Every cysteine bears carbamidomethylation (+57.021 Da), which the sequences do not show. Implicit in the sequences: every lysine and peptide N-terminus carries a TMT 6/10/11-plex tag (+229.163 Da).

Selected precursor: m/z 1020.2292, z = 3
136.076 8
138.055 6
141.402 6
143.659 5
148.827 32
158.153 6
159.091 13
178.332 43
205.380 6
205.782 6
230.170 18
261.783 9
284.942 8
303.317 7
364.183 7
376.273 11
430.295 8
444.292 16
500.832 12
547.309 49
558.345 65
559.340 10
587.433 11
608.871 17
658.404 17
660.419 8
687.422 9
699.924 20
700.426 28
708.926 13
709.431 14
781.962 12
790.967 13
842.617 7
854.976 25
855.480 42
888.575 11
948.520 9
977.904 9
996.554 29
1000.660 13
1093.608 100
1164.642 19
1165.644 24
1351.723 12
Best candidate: KNVSIN[+0.9840]TVTYEWAPPVQNQALAR
ID confidence: strong, 95%
Molecular formula: C132[13C]8H222N34[15N]2O40
Share of listed intensity explained: 68%
Bond coverage: 11 of 22
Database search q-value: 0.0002
Protein match: Testin (TES, Q9UGI8)
Organism: Homo sapiens
Order taken from the database: N2-S4, N6-T7, Y10-E11, P15-N18, Q19-R23
Annotated peaks:
136.076,Y immonium
159.091,W immonium
230.170,tag ion
444.292,b4 2+
500.832,b5 2+
547.309,y10 2+
558.345,y5
587.433,b1
608.871,b7 2+
658.404,b8 2+
699.924,b9-H2O 2+
700.426,b9-NH3 2+
708.926,b9 2+
709.431,b9 2+ M+1
854.976,b11 2+
855.480,b11 2+ M+1
996.554,y9
1000.660,b5
1093.608,y10
1164.642,y11
1165.644,y11 M+1

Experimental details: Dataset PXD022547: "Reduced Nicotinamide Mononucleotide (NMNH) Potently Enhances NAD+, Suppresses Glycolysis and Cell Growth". The sample material stems from Homo sapiens. Recorded for this sample: material: cultured cells. Enzyme used for proteolysis: trypsin. Acquired on Orbitrap Fusion Lumos with HCD.